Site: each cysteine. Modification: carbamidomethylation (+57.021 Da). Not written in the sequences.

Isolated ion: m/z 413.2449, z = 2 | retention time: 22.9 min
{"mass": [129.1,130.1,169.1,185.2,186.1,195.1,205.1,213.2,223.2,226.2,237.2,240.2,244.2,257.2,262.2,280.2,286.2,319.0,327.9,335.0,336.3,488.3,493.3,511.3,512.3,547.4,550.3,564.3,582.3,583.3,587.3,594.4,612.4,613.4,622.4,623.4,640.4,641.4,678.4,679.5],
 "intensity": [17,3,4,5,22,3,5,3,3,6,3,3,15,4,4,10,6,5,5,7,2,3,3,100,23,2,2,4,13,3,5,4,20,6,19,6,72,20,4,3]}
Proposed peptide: GKEPVAPK [confident, 98%]
Modified residues: none | Elemental formula: C37H64N10O11 | Error: -0.4 ppm | Share of listed intensity explained: 71% | Backbone bonds with an ion: 3 of 7 | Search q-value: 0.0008 | Protein: Citrate synthase (B9G79_15575, A0A1Z3NBN3) | Protein positions: 147-154 | Species: Bdellovibrio bacteriovorus | Precursor neutral mass: 824.475 Da | Order not shown by the fragments: G1-K2, P4-A6, P7-K8
Peak identities: {"y2": 244.2, "y5": 511.3, "y6": 640.4, "b2": 186.1, "b6": 582.3, "y1-H2O": 129.1, "y2-H2O": 226.2, "y6-H2O": 622.4, "b2-NH3": 169.1, "b6-H2O": 564.3, "y5 M+1": 512.3, "b6 M+1": 583.3, "y6 M+1": 641.4}

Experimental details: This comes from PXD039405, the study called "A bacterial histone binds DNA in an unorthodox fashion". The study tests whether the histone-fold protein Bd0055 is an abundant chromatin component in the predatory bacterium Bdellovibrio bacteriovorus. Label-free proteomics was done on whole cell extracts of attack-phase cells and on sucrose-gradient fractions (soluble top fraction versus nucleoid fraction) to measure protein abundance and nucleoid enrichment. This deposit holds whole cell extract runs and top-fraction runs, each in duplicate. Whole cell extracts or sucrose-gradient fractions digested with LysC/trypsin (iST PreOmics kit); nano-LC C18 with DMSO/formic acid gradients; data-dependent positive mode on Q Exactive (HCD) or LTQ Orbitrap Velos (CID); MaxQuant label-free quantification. Conditions of this sample: organism: Bdellovibrio bacteriovorus; material: cells; extract: sucrose gradient top fraction (soluble cytosolic proteins); method: LTQ Orbitrap Velos, CID, 120 min stepped gradient. The digest was prepared with trypsin. Fragmentation method: CID. MS2 resolution: low (0.5 m/z tolerance).